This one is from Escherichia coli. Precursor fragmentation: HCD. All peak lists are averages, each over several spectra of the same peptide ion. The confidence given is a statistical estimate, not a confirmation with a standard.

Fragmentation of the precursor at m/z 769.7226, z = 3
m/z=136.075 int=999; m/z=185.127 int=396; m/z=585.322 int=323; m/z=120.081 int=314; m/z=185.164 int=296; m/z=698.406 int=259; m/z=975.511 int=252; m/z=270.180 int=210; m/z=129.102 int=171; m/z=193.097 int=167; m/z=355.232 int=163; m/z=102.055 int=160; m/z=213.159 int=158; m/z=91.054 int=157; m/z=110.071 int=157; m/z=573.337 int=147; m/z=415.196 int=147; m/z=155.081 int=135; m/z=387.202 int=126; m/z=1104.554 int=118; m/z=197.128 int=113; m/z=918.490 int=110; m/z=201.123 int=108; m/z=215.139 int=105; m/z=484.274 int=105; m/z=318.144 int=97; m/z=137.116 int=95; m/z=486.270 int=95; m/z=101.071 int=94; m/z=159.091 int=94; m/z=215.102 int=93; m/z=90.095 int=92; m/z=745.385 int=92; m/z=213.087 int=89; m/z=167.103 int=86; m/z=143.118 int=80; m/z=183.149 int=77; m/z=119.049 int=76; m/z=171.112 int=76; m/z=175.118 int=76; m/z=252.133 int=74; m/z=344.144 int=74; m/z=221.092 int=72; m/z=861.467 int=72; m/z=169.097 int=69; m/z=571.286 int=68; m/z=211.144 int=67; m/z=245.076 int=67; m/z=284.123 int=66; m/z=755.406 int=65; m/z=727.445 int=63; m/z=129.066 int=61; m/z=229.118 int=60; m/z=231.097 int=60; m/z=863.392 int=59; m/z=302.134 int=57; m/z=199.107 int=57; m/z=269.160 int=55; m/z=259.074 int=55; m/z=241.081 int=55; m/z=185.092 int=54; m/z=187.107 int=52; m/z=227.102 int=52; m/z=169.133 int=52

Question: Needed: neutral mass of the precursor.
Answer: Neutral mass = 3 × (m/z − 1.00728) = 2306.146 Da.

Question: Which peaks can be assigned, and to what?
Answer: 185.127 y1 +R[+10.0083], 355.232 y3 +AV, 484.274 y4 +E, 585.322 y5 +T, 698.406 y6 +L, 861.467 y7 +Y, 918.490 y8 +G, 975.511 y9 +G, 1104.554 y10 +E, 213.159 b2 +LV, 270.180 b3 +G, 755.406 b8, 185.164 a2, 101.071 int GA-CO, 129.066 int GA, 143.118 int AV-CO, 155.081 int PG, 169.097 int AP, 171.112 int AV, 193.097 int GY-CO, 197.128 int LT-H2O, 213.087 int TE-H2O, 215.139 int LT, 221.092 int GY, 231.097 int TE, 252.133 int PPG, 284.123 int TEA-H2O, 302.134 int TEA, 318.144 int PGY, 415.196 int PPGY, 571.286 int PPGYVG, 102.055 Imm-E, 136.075 Imm-Y

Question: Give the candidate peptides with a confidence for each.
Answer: LVGAPPGYVGYEEGGYLTEAVR[+10.0083]
Match probability: 99%

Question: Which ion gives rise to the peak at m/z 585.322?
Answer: The peak at m/z 585.322 is assigned to y5, which represents the last 5 residues (TEAVR), charge 1+.